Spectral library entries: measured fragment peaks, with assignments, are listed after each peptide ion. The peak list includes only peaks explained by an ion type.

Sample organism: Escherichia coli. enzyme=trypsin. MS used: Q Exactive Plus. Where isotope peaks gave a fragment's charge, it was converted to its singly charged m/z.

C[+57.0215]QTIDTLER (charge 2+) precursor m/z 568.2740
133.043/147 a1
175.119/401 y1
289.097/145 b2
518.283/147 y4
633.327/542 y5
746.402/221 y6
847.452/1000 y7
P(correct): 0.99

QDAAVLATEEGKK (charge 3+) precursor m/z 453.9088
101.071/160 a1
129.103/675 y1-H2O
130.087/55 y1-NH3
143.118/86 int AV-CO
147.113/253 y1
171.113/48 int AV
185.128/75 int LA
186.124/110 int GK
231.097/64 int TE
242.151/73 int AAV
258.109/50 int DAA
298.104/193 b3-NH3
315.128/58 b3
332.228/151 y3
368.157/159 b4-H2O
369.138/251 b4-NH3
372.699/52 y7-H2O^2
381.704/66 y7^2
386.166/167 b4
443.262/78 y4-H2O
448.234/45 parent-NH3^3
461.270/194 y4
467.224/368 b5-H2O
468.215/214 b5-NH3
485.235/191 b5
487.781/242 y9^2
580.317/229 b6-H2O
590.320/234 y5
598.313/59 b6
691.363/1000 y6
744.383/161 y7-H2O
762.398/901 y7
857.474/77 y8-H2O
875.483/634 y8
1045.591/138 y10
P(correct): 0.99

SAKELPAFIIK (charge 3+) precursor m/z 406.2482
120.081/905 imm F
129.102/1000 y1-H2O
130.087/189 y1-NH3
147.113/376 y1
159.076/87 b2
260.196/120 y2
332.197/98 int AFI
416.211/100 b4
429.249/120 int LPAF
529.298/566 b5
688.426/103 y6
P(correct): 0.99

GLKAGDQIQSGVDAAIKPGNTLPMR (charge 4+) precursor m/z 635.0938
101.071/75 imm Q
143.117/124 a2
171.113/58 b2
175.119/54 y1
200.139/67 int KA
258.108/120 int DAA
403.212/139 y3
443.232/65 y8^2
507.280/119 y9^2
563.824/67 y10^2
670.349/399 b7
741.905/62 y14^2
788.401/46 y7
877.956/177 y17^2
885.461/932 y8
980.510/43 b10-H2O
1013.563/187 y9
1055.548/56 b11
1197.674/220 y11
1383.738/718 y13
1539.829/529 y15
1626.860/1000 y16
1737.889/383 y17-NH3
P(correct): 0.99